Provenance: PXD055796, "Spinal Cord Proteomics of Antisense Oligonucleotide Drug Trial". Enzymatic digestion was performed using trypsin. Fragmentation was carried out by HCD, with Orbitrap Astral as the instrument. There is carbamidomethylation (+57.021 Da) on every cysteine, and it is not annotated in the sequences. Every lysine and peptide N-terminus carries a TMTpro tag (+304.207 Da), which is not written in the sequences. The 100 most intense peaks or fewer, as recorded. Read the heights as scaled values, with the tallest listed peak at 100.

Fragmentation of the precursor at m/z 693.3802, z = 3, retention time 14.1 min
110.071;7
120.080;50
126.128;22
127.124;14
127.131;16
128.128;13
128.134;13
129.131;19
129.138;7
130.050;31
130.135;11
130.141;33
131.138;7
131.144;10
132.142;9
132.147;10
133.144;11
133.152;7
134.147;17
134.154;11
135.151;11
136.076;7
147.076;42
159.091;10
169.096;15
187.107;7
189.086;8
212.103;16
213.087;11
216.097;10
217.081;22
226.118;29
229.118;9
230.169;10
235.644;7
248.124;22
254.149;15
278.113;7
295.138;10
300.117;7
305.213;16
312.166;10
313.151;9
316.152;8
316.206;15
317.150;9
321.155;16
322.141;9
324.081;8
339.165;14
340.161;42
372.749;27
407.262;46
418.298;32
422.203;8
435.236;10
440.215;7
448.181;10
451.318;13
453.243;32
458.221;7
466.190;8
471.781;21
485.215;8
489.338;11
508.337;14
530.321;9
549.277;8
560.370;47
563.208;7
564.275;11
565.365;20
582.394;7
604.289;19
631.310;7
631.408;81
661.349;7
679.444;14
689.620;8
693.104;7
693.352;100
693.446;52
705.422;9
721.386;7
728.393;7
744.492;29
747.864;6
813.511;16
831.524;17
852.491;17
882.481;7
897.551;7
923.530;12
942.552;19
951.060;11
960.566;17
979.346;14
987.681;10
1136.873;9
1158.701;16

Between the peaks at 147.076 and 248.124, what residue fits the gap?
The match is threonine (T): gap 101.048, residue mass 101.048.

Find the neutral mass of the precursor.
Neutral mass: 2077.119 Da; formula: (m/z − 1.00728) × 3.

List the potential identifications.
LAAAISEVVSQTPASTTQ
Match confidence: near certain
Could also be: none found

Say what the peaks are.
147.08 y1, 248.12 y2, 604.29 y6, 418.30 b1, 489.34 b2, 560.37 b3, 631.41 b4, 744.49 b5, 831.52 b6, 960.57 b7, 1158.70 b9, 813.51 b6-H2O, 942.55 b7-H2O, 316.15 int. SEV, 458.22 int. PASTT, 305.21 whole tag, 126.13 reporter, 127.12 reporter, 127.13 reporter, 128.13 reporter, 128.13 reporter, 129.13 reporter, 129.14 reporter, 130.14 reporter, 130.14 reporter, 131.14 reporter, 131.14 reporter, 132.14 reporter, 132.15 reporter, 133.14 reporter, 133.15 reporter, 134.15 reporter, 134.15 reporter, 135.15 reporter

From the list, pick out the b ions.
b1, b2, b3, b4, b5, b6, b7 and b9.